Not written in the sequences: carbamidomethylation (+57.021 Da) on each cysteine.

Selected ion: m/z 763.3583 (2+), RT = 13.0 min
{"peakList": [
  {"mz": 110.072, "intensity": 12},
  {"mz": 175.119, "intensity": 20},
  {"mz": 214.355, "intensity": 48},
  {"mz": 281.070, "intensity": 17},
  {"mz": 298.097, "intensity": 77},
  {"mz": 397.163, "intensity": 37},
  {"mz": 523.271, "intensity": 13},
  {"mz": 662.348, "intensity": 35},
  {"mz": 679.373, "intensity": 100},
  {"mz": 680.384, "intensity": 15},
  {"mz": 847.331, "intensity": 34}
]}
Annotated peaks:
110.07 immonium H
175.12 y1
298.10 b2
397.16 b3
662.35 y5-NH3
679.37 y5
847.33 b7
Top candidate: CHVTYADPNRHR - 90%
PTMs: only the fixed ones | Calculated monoisotopic mass: 1524.7004 Da | Explained intensity: 77% | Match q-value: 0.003 | Protein: Metalloendopeptidase (DPMN_149958, A0A9D4FCS7) | Protein positions: 632-643 | Species: Dreissena polymorpha | Precursor neutral mass: 1524.702 Da

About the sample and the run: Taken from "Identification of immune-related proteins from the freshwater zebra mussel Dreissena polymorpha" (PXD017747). The sample comes from Dreissena polymorpha. The study looks for immune proteins of the zebra mussel Dreissena polymorpha by exposing pooled hemolymph ex vivo for 4 h to the protozoan Cryptosporidium parvum or to RNA poly I:C (a virus mimic), against unexposed controls. Hemocytes and plasma were analysed separately by label-free shotgun proteomics, with five replicates per condition and compartment. Protein cleavage by trypsin. Measurements were performed with Q Exactive HF as the instrument.